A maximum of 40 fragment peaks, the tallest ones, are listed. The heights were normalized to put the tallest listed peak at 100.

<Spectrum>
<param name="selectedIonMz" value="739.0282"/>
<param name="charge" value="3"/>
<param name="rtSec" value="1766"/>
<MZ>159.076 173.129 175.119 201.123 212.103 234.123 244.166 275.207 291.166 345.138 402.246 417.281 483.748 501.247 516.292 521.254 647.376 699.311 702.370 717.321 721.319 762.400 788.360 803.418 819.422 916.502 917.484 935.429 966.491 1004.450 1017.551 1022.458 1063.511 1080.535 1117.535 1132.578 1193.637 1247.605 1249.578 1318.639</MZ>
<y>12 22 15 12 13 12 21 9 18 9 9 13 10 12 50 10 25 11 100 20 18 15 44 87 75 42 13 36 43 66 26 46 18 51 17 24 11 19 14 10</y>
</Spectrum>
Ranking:
#1 SLYHSEAFSINFGDTEAAKK - 0.99
Mods: none
Calculated mass: 2214.0593 Da
Precursor error: +1.6 ppm
Share of listed intensity explained: 52%
Neutral mass: 2214.063 Da
Ions assigned:
a2+: 173.129
b2+: 201.123
y2+: 275.207
y4+: 417.281
y9++: 483.748
b4+: 501.247
y6+: 647.376
b6-H2O+: 699.311
b6+: 717.321
y7+: 762.400
b7+: 788.360
y8+: 819.422
b8+: 935.429
y9+: 966.491
b9-H2O+: 1004.450
b9+: 1022.458
y10-NH3+: 1063.511
y10+: 1080.535
b10-H2O+: 1117.535
b11+: 1249.578
Apparently also in the isolation window: ASADDTLTWNNLR/2 at m/z 738.86, with b2+ 159.076, y1+ 175.119, b4+ 345.138, y3+ 402.246, y4+ 516.292, y5+ 702.370, y6+ 803.418, y7+ 916.502, y8+ 1017.551, y9+ 1132.578, y10+ 1247.605, y11+ 1318.639

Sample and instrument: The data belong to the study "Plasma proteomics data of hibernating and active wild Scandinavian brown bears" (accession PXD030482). Derived from Ursus arctos arctos. Conditions of this sample: material: blood plasma (EDTA); extract: 50K MWCO filter permeate. The proteins underwent trypsin digestion. The fragmentation method was HCD, and the measurements were made on Q Exactive HF.